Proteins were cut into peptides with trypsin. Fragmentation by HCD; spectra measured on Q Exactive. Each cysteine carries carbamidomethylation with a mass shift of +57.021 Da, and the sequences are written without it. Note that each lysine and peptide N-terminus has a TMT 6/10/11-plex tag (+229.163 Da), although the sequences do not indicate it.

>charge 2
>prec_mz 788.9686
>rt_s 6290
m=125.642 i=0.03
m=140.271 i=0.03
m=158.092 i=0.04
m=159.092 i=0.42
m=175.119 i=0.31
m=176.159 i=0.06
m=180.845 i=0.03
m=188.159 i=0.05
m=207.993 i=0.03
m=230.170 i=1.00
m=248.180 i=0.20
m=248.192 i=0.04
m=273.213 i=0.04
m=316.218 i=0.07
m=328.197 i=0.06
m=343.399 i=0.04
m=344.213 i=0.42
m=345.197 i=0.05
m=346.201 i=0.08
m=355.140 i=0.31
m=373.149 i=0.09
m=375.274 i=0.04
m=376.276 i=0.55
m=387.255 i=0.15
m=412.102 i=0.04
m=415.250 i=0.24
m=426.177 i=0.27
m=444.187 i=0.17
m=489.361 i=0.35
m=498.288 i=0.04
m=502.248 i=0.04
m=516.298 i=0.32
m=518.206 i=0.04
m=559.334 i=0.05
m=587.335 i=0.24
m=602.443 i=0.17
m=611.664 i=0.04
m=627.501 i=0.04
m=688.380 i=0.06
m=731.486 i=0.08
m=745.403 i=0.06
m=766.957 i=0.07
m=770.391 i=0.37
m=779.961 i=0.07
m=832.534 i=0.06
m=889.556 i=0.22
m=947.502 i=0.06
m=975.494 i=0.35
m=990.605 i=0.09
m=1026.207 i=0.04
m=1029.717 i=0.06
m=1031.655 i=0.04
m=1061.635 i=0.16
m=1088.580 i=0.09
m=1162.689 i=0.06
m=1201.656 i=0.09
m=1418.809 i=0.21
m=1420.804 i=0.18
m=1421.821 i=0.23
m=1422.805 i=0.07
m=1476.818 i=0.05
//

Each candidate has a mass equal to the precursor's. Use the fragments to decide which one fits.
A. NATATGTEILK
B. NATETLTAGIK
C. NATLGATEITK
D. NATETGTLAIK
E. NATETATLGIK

It's A: NATATGTEILK.

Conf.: very strong
Assignments: tag ion (230.17), y1 (376.28), b1 (344.21), b8 (975.49), y2 (489.36), b3 (516.30), b2 (415.25), b4 (587.34), y6 (889.56), y3 (602.44), y8 (1061.64), a2 (387.26), b9 (1088.58), b10 (1201.66), y7 (990.61), y4 (731.49), prec-H2O²⁺ (779.96), a1 (316.22), y9 (1162.69), b5 (688.38), b6 (745.40), y5 (832.53), a8 (947.50), b3-H2O (498.29)